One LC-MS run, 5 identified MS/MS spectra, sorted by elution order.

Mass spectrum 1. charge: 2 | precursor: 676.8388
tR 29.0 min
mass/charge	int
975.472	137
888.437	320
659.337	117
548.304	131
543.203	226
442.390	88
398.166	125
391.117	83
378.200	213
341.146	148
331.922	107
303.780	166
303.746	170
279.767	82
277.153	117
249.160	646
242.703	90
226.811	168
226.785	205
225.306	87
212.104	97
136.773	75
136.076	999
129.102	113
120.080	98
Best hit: LYTSPNEGLSGSK - highly likely, 90%
Calculated monoisotopic mass: 1351.6620 Da | Explained intensity: 64%
Assignments: y6 at 548.304, y9 at 888.437, b2 at 277.153, b3 at 378.200, b9 at 975.472, y1-18 at 129.102, y7-18 at 659.337, a2 at 249.160, internal PNE at 341.146, internal PNEG at 398.166, Y immonium at 136.076

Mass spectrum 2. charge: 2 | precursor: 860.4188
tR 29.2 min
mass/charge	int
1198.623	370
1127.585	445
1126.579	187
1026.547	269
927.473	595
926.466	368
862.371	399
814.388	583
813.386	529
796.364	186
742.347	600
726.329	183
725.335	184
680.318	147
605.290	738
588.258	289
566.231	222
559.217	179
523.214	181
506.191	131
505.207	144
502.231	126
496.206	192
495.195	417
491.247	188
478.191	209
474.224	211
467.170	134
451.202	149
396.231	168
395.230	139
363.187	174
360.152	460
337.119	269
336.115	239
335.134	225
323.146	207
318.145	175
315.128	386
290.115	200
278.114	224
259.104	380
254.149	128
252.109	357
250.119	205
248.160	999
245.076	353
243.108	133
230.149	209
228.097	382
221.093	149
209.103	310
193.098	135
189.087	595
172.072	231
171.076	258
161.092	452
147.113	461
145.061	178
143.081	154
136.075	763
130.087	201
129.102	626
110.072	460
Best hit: TSGNYATVIAHNQDTK - almost certain, 99%
Calculated monoisotopic mass: 1718.8224 Da | Explained intensity: 66%
Assignments: y1 at 147.113, y2 at 248.160, y3 at 363.187, y4 at 491.247, y5 at 605.290, y6 at 742.347, y7 at 813.386, y8 at 926.466, y10 at 1126.579, b2 at 189.087, b4 at 360.152, b5 at 523.214, y1-18 at 129.102, y1-17 at 130.087, y2-18 at 230.149, y4-17 at 474.224, y5-17 at 588.258, y7-17 at 796.364, b2-18 at 171.076, b3-18 at 228.097, b5-18 at 505.207, b5-17 at 506.191, a2 at 161.092, internal SG at 145.061, internal GN at 172.072, internal AH at 209.103, internal NQ at 243.108, internal NY-28 at 250.119, internal HN at 252.109, internal SGN at 259.104, internal NY at 278.114, internal AHN at 323.146, internal GNY at 335.134, internal AHNQ at 451.202, internal HNQD at 495.195, H immonium at 110.072, Y immonium at 136.075

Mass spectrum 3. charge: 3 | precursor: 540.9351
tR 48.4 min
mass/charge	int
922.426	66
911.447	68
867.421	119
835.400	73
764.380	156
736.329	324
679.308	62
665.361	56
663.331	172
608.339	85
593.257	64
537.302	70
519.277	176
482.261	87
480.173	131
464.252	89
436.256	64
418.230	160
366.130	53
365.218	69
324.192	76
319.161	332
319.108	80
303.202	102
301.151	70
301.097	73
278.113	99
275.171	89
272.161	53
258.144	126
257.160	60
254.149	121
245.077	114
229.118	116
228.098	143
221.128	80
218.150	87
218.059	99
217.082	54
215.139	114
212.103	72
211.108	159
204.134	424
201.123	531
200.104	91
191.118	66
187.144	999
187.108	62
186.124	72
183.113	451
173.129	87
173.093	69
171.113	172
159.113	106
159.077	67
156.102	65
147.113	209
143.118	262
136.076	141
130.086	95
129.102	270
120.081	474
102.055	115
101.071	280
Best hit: EVLGTAQSVGC[+57.0215]TVDGK - almost certain, 99%
Calculated monoisotopic mass: 1619.7825 Da | Explained intensity: 43%
Assignments: y1 at 147.113, y2 at 204.134, y3 at 319.161, y4 at 418.230, y5 at 519.277, y6 at 679.308, y7 at 736.329, y8 at 835.400, y9 at 922.426, b2 at 229.118, y1-18 at 129.102, y1-17 at 130.086, y2-18 at 186.124, y2-17 at 187.108, y3-18 at 301.151, b2-18 at 211.108, b3-18 at 324.192, b5-18 at 482.261, a1 at 102.055, a2 at 201.123, internal LGT-18 at 254.149, internal LGT at 272.161, internal GC[+57.0215]T-18 at 301.097, internal GC[+57.0215]T at 319.108, Q immonium at 101.071

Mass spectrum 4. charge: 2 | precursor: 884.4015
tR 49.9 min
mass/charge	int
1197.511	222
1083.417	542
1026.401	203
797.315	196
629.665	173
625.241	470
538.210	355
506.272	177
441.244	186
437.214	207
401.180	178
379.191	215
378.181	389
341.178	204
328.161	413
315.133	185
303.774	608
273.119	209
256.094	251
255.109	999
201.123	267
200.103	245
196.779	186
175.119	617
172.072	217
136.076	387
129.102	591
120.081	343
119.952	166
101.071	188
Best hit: NGTVSIIGGGDTASC[+57.0215]C[+57.0215]AK - highly likely, 90%
Calculated monoisotopic mass: 1766.7927 Da | Explained intensity: 49%
Assignments: y3 at 378.181, y4 at 538.210, y5 at 625.241, y7 at 797.315, y10 at 1026.401, y11 at 1083.417, b2 at 172.072, b3 at 273.119, y1-18 at 129.102, y2-17 at 201.123, b3-18 at 255.109, b3-17 at 256.094

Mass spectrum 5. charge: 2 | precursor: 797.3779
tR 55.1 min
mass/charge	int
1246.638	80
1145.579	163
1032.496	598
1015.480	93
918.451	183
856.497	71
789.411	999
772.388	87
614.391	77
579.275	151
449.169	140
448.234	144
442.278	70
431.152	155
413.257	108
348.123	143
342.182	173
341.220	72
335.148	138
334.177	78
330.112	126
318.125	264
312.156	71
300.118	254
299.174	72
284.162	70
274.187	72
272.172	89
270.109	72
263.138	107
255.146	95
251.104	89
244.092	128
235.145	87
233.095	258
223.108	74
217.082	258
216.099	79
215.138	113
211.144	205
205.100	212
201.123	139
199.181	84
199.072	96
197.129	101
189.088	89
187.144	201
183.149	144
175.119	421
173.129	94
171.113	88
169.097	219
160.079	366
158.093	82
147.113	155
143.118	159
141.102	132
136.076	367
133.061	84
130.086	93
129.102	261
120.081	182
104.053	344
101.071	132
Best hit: MTDTINEPIMLC[+57.0215]R - almost certain, 99%
Calculated monoisotopic mass: 1592.7361 Da | Explained intensity: 59%
Assignments: y1 at 175.119, y2 at 335.148, y3 at 448.234, y4 at 579.275, y6 at 789.411, y7 at 918.451, y8 at 1032.496, y9 at 1145.579, y10 at 1246.638, b2 at 233.095, b3 at 348.123, b4 at 449.169, b9 at 1015.480, y1-17 at 158.093, y2-17 at 318.125, y6-17 at 772.388, b3-18 at 330.112, a2 at 205.100, internal PI-28 at 183.149, internal TI-28 at 187.144, internal TD-28 at 189.088, internal TI-18 at 197.129, internal TD-18 at 199.072, internal PI at 211.144, internal TI at 215.138, internal NE-28 at 216.099, internal TD at 217.082, internal NE at 244.092, internal PIM at 342.182, M immonium at 104.053

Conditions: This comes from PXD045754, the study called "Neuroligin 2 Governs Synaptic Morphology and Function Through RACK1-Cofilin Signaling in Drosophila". The sample was prepared from Drosophila melanogaster. Sample conditions: extract: affinity pull-down. Digested with trypsin. Note that the data were acquired on Q Exactive with HCD fragmentation.